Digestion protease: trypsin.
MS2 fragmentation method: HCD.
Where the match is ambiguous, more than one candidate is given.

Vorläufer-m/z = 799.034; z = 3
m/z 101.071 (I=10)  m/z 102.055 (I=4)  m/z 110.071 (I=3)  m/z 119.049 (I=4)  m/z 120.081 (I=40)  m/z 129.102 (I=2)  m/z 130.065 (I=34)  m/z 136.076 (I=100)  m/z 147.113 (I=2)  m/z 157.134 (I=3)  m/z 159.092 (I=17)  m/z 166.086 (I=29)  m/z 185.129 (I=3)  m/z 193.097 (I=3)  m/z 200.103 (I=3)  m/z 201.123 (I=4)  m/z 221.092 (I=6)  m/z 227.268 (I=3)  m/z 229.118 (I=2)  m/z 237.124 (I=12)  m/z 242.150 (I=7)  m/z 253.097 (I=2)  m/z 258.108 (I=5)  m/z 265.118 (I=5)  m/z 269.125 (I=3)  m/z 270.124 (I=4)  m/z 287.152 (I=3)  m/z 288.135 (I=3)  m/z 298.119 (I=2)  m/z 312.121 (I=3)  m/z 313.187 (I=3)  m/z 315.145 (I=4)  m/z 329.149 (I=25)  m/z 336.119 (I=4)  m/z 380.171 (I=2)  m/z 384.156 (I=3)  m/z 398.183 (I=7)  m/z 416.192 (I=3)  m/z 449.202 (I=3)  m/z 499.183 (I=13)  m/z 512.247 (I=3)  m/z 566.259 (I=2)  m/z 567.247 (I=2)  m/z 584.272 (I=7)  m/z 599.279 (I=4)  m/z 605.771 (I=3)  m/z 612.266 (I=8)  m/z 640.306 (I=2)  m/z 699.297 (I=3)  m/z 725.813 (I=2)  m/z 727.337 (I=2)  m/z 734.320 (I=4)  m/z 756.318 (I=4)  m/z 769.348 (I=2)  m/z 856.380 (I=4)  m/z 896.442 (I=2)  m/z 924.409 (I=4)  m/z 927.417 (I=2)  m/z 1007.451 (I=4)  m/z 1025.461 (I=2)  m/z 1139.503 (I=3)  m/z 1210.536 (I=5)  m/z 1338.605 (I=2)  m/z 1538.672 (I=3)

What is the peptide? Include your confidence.
YGYDISGPATNAQEAIQWTYF
Confidence in the match: very strong

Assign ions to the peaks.
imm Q = 101.071; imm E = 102.055; imm F = 120.081; imm Y = 136.076; AI-CO internal = 157.134; imm W = 159.092; y1 = 166.086; AI internal = 185.129; a2 = 193.097; AQ internal = 200.103; IS internal = 201.123; b2 = 221.092; DI internal = 229.118; TY-CO internal = 237.124; IQ internal = 242.150; QE internal = 258.108; TY internal = 265.118; WT-H2O internal = 270.124; QW-CO internal = 287.152; WT internal = 288.135; AIQ internal = 313.187; QW internal = 315.145; y2 = 329.149; GYD internal = 336.119; b3 = 384.156; QWT-H2O internal = 398.183; QWT internal = 416.192; GYDI internal = 449.202; b4 = 499.183; a5 = 584.272; b5 = 612.266; b6 = 699.297; b7 = 756.318; b9 = 924.409; b10-H2O = 1007.451; b10 = 1025.461; b11 = 1139.503; b12 = 1210.536; b13 = 1338.605; b15 = 1538.672